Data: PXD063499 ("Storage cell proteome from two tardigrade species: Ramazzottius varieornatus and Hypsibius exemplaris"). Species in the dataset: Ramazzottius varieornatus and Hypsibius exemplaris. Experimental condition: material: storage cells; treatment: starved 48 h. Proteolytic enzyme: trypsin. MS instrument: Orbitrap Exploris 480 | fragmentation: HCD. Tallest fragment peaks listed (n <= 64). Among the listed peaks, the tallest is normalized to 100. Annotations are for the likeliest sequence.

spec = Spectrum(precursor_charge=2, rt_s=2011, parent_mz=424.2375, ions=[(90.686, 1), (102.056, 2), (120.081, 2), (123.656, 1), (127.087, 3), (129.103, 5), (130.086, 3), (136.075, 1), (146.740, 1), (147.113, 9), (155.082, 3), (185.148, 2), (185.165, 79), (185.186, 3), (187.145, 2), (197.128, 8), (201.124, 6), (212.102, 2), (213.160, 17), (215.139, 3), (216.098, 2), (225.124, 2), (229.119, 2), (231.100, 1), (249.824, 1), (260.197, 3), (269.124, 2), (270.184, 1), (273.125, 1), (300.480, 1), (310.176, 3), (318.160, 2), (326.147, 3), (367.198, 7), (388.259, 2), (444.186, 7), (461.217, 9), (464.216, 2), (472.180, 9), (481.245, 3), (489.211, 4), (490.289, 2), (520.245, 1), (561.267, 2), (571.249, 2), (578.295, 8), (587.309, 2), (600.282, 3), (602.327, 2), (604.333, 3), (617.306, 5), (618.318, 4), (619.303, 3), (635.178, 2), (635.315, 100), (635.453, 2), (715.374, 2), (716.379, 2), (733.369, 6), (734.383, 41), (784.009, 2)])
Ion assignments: {"y6": 635.315, "a2": 185.165, "y7": 734.383, "b2": 213.160, "y1": 147.113, "y5": 578.295, "y3": 367.198, "y1-H2O": 129.103, "y1-NH3": 130.086, "int. GPNG": 326.147, "y2": 310.176, "int. GP": 155.082, "int. GP-CO": 127.087, "y4": 481.245, "y5-NH3": 561.267, "int. GPN": 269.124, "int. PN": 212.102, "y4-NH3": 464.216, "y6++": 318.160, "b3": 270.184, "immonium Y": 136.075}
Candidate sequences:
1. IVGPNGYK (near certain, 99%)
Modified residues: none | Share of listed intensity explained: 71% | Protein match: Uncharacterized protein (RvY_07029-1, A0A1D1V0K0) | Organism: Ramazzottius varieornatus | Measured neutral mass: 846.460 Da